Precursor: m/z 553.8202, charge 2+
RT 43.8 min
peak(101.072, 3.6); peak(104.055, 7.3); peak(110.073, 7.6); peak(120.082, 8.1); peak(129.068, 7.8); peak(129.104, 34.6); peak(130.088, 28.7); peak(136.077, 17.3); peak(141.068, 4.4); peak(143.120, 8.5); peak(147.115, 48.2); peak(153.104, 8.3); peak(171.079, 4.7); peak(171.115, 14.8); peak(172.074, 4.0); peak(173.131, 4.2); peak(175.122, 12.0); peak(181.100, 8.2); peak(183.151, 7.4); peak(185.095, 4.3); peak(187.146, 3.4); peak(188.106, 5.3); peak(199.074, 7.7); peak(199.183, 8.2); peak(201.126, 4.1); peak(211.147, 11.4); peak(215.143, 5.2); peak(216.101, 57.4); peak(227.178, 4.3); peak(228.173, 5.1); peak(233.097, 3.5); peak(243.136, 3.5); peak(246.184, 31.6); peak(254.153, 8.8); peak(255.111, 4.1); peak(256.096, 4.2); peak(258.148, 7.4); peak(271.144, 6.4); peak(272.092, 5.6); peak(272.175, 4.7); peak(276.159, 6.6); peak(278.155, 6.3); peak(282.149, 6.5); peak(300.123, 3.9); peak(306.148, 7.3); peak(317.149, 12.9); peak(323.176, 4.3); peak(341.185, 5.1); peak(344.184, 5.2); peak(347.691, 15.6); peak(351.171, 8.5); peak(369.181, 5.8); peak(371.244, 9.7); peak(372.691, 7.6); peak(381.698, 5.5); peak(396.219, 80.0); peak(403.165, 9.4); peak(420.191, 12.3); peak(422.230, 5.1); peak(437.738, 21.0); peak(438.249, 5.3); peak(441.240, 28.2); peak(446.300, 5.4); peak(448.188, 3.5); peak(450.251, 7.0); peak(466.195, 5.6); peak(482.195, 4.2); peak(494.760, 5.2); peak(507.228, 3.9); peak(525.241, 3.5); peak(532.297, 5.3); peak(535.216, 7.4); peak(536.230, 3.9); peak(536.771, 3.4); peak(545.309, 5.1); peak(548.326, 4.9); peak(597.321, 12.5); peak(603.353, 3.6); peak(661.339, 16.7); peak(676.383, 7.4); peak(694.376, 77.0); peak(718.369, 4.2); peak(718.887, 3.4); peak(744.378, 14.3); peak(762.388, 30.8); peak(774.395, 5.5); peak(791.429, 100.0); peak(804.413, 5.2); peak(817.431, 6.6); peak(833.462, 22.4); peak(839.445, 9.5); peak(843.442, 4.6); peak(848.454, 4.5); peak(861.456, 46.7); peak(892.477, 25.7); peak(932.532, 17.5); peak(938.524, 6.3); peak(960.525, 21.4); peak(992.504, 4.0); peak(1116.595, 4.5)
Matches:
  RDLFETVVK [98%]
Elemental formula: C50H83N13O15 | Monoisotopic mass: 1105.6132 Da | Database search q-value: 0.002 | Order not fixed by the main ion series: R1-F4
Peaks accounted for: y1 = 147.115, y2 = 246.184, y4 = 446.300, b4 = 532.297, b5 = 661.339, b6 = 762.388, b6++ = 381.698, b7 = 861.456, b8 = 960.525, y1-H2O = 129.104, y1-NH3 = 130.088, y2-H2O = 228.173, y4-NH3++ = 215.143, b2-NH3 = 255.111, b6-H2O = 744.378, b6-H2O++ = 372.691, b7-H2O = 843.442, b7-H2O++ = 422.230, a7 = 833.462, a8 = 932.532, precursor-NH3++ = 545.309, immonium F = 120.082
Likely co-fragmented peptide: TNTPPFFQR [z=2] - y1 = 175.122, b2 = 216.101, b3 = 317.149, y3 = 450.251, y4 = 597.321, y5 = 694.376, y6 = 791.429, y7 = 892.477

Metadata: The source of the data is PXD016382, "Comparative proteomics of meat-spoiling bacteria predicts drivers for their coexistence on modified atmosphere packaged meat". The sample: material: bacterial cells; medium: meat simulation medium; time: exponential growth phase. Digestion enzyme: trypsin. Fragmentation was carried out by HCD, with Q Exactive HF-X as the instrument.